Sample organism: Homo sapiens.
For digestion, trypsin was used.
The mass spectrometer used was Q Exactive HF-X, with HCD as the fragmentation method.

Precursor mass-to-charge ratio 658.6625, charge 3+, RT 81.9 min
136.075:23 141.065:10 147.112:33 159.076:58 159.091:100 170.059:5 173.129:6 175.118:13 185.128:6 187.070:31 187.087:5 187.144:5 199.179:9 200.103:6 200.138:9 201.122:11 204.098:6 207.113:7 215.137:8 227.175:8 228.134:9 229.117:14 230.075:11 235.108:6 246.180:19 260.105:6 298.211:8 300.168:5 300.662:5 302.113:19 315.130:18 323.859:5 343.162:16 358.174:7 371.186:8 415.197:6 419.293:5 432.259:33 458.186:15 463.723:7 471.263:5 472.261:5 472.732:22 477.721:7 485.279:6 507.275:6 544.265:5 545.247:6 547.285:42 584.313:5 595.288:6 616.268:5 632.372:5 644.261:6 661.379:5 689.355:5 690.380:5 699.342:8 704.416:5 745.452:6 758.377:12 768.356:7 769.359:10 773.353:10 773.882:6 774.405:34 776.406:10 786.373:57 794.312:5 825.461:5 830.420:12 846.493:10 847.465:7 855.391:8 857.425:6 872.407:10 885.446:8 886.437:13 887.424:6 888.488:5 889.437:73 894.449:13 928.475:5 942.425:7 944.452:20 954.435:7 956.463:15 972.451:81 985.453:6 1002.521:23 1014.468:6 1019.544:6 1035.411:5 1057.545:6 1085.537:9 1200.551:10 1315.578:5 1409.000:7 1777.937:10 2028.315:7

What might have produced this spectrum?
DAQIRDSWLDNIDWVK
Reliability: 0.99

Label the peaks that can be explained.
147.112: y1+, 159.076: a2+, 159.091: immonium W, 187.070: b2+, 200.103: AQ internal, 200.138: NI-CO internal, 201.122: LD-CO internal, 228.134: NI internal, 229.117: LD internal, 230.075: DN internal, 246.180: y2+, 300.168: WL internal, 302.113: DW internal, 315.130: b3+, 343.162: LDN internal, 415.197: WLD internal, 432.259: y3+, 458.186: DNID internal, 477.721: b8-H2O++, 545.247: RDSW internal, 547.285: y4+, 584.313: b5+, 699.342: b6+, 758.377: a7+, 768.356: b7-H2O+, 773.882: y12++, 774.405: y6+, 786.373: b7+, 830.420: y13++, 872.407: y7-NH3+, 885.446: y14-H2O++, 889.437: y7+, 894.449: y14++, 944.452: a8+, 954.435: b8-H2O+, 972.451: b8+, 1002.521: y8+, 1057.545: a9+, 1085.537: b9+, 1200.551: b10+

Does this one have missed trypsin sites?
The chain stayed uncut after R5, which makes 1.

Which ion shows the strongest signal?
At m/z 159.091: immonium W, corresponding to the immonium ion of tryptophan.

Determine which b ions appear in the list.
b2, b3, b5, b6, b7, b8, b9 and b10.

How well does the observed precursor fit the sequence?
m/z calculated: 658.6620. Resulting error: +0.7 ppm.